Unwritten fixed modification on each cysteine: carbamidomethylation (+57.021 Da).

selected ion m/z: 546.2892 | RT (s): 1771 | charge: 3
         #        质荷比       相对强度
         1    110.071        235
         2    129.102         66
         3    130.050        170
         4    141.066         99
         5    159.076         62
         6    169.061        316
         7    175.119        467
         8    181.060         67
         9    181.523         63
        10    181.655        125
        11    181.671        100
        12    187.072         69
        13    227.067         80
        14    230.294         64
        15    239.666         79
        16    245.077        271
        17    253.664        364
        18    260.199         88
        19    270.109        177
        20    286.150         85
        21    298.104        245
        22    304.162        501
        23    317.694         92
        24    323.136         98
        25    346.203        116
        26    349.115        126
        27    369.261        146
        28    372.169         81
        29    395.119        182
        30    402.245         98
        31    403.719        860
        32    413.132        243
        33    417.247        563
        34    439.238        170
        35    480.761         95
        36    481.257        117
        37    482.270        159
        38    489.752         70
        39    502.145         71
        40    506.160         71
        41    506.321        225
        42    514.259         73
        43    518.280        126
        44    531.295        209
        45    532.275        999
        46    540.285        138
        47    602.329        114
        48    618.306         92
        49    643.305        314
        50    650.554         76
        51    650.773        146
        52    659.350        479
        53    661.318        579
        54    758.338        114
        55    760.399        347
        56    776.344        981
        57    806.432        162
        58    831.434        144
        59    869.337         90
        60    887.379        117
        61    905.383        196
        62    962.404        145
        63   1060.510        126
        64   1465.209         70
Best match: RIVHAGGDATGAEVQR
Probability correct: 0.99
Formula: C67H113N25O23; Intensity explained: 38%; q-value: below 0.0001; Species: Mycobacterium tuberculosis; Neutral mass: 1635.846 Da
Labelled peaks:
- Imm-H, 110.07
- y1, 175.12
- b4++, 253.66
- y2-NH3, 286.15
- b6++, 317.69
- b7++, 346.20
- b3, 369.26
- y3, 402.25
- b8++, 403.72
- b9++, 439.24
- b10-H2O++, 480.76
- b4, 506.32
- y4-NH3, 514.26
- b11++, 518.28
- y4, 531.30
- parent-H2O+++, 540.29
- y5, 602.33
- b13++, 618.31
- y6, 659.35
- y7, 760.40
- b8, 806.43
- y8, 831.43
- y11, 1060.51
Likely co-fragmented peptide: EGEDEDLER, 2+, precursor 546.23. Ions: b2 187.07, y2 304.16, y3 417.25, y4 532.28, y5 661.32, y6 776.34, y7 905.38, y8 962.40

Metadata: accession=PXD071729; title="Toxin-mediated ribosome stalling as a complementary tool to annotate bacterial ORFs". This sample is of Mycobacterium tuberculosis H37Rv origin. The protease here was trypsin. Spectra were acquired on Orbitrap Eclipse.